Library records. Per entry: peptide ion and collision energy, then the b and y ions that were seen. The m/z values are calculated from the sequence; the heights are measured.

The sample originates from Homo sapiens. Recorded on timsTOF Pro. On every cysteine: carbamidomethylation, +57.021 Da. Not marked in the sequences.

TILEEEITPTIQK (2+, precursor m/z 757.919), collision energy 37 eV
215.139,36 (b2);
275.171,36 (y2);
328.223,48 (b3);
388.255,30 (y3);
457.266,25 (b4);
489.303,32 (y4);
586.308,31 (b5);
586.356,100 (y5);
687.404,48 (y6);
715.351,45 (b6);
800.488,22 (y7);
828.435,34 (b7);
929.483,26 (b8);
929.530,41 (y8);
1026.535,27 (b9);
1058.573,32 (y9);
1187.615,28 (y10);
1300.699,5 (y11)

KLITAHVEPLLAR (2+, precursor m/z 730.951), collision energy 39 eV
355.270,36 (b3);
527.355,93 (b5);
569.377,100 (y5);
664.414,21 (b6);
698.420,55 (y6);
763.482,33 (b7);
797.488,71 (y7);
892.525,62 (b8);
934.547,44 (y8)

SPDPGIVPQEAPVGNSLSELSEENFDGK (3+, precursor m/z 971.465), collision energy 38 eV
319.161,85 (y3);
567.277,57 (b6);
580.273,65 (y5);
666.346,90 (b7);
684.320,45 (y12++);
784.857,63 (y14++);
838.358,73 (y7);
891.457,58 (b9);
911.429,100 (y17++);
925.390,49 (y8);
946.947,35 (y18++);
1020.500,43 (b10);
1038.474,30 (y9);
1091.537,57 (b11);
1124.024,48 (y21++);
1167.516,56 (y10);
1173.558,68 (y22++);
1254.548,37 (y11);
1454.665,63 (y13)

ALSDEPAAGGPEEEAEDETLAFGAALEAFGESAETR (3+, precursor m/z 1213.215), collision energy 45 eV
405.209,61 (y3);
476.246,53 (y4);
516.230,95 (b5);
563.278,100 (y5);
684.320,59 (b7);
692.321,39 (y6);
704.839,41 (y14++);
749.342,45 (y7);
755.357,99 (b8);
778.373,80 (y15++);
812.378,40 (b9);
813.892,75 (y16++);
896.411,75 (y8);
920.957,24 (y18++);
967.448,28 (y9);
1042.992,86 (y20++);
1096.491,34 (y10);
1207.553,11 (y23++);
1272.075,53 (y24++);
1280.612,20 (y12);
1351.649,39 (y13);
1353.580,46 (b14);
1408.670,18 (y14);
1424.618,25 (b15);
1561.707,44 (y31++)

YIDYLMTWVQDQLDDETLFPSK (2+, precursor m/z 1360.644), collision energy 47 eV
277.155,75 (b2);
331.198,15 (y3);
478.266,69 (y4);
591.350,64 (y5);
692.398,34 (y6);
821.440,36 (y7);
900.417,100 (b7);
1051.494,53 (y9);
1086.496,42 (b8);
1164.578,58 (y10);
1185.565,53 (b9)

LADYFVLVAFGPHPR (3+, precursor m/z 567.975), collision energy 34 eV
272.172,57 (y2);
300.155,48 (b3);
355.690,100 (y6++);
506.283,7 (y4);
563.305,20 (y5);
610.287,56 (b5);
620.353,43 (y11++);
710.373,73 (y6);
781.410,51 (y7);
880.479,35 (y8);
993.563,51 (y9);
1092.631,55 (y10)

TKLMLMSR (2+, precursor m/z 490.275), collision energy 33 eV
343.234,23 (b3);
393.191,29 (y3);
474.274,9 (b4);
506.276,59 (y4);
587.359,19 (b5);
637.316,100 (y5);
750.400,79 (y6)

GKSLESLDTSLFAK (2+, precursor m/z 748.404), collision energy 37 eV
365.218,41 (y3);
386.240,41 (b4);
478.302,73 (y4);
515.282,100 (b5);
565.334,41 (y5);
602.314,59 (b6);
666.382,46 (y6);
781.409,51 (y7);
830.425,38 (b8);
981.525,39 (y9);
1018.505,51 (b10);
1131.589,31 (b11);
1223.652,6 (y11);
1278.658,39 (b12);
1310.684,81 (y12)

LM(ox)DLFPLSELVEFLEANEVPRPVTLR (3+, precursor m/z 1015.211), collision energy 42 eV
261.127,64 (b2);
376.154,64 (b3);
489.238,81 (b4);
626.362,81 (y11++);
636.306,100 (b5);
690.883,69 (y12++);
733.359,57 (b6);
820.960,87 (y14++);
846.443,7 (b7);
935.015,57 (y16++);
991.557,50 (y17++);
1056.078,76 (y18++);
1099.594,41 (y19++);
1204.663,75 (y21++);
1278.197,75 (y22++)

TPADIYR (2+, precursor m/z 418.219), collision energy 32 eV
338.182,47 (y2);
451.266,69 (y3);
566.293,100 (y4);
637.330,81 (y5);
734.383,72 (y6)

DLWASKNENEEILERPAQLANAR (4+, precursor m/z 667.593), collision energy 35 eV
360.199,22 (y3);
486.235,34 (b4);
498.789,6 (y9++);
563.310,70 (y10++);
594.270,64 (b10++);
619.852,46 (y11++);
676.394,54 (y12++);
740.915,100 (y13++);
743.416,30 (y7);
805.436,59 (y14++);
840.469,36 (y8);
862.458,31 (y15++);
926.979,24 (y16++);
984.001,60 (y17++);
1048.048,34 (y18++);
1091.564,15 (y19++)

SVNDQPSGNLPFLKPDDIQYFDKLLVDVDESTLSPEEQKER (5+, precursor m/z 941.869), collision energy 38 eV
301.151,20 (b3);
409.704,64 (y6++);
416.178,22 (b4);
432.257,16 (y3);
458.230,22 (y7++);
501.746,30 (y8++);
544.236,100 (b5);
558.288,29 (y9++);
560.315,14 (y4);
608.812,35 (y10++);
641.289,16 (b6);
652.328,19 (y11++);
774.363,12 (y13++);
881.411,32 (y15++);
899.385,15 (b9);
915.453,19 (y7);
930.945,29 (y16++);
1002.485,17 (y8);
1012.469,21 (b10);
1033.513,30 (b19++);
1044.029,34 (y18++);
1108.076,17 (y19++);
1115.569,11 (y9);
1216.617,15 (y10);
1303.649,26 (y11)

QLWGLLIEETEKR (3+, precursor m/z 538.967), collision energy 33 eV
303.214,36 (y2);
432.257,26 (y3);
452.740,33 (y7++);
509.282,33 (y8++);
533.304,33 (y4);
662.347,38 (y5);
711.419,22 (b6);
791.389,100 (y6);
904.473,32 (y7);
1017.557,16 (y8);
1130.642,27 (y9)

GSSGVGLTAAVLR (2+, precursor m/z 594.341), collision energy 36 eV
387.271,35 (y3);
445.204,25 (b6);
458.309,84 (y4);
529.346,47 (y5);
630.393,85 (y6);
743.477,34 (y7);
800.499,100 (y8);
899.567,30 (y9);
956.589,31 (y10);
1043.621,27 (y11)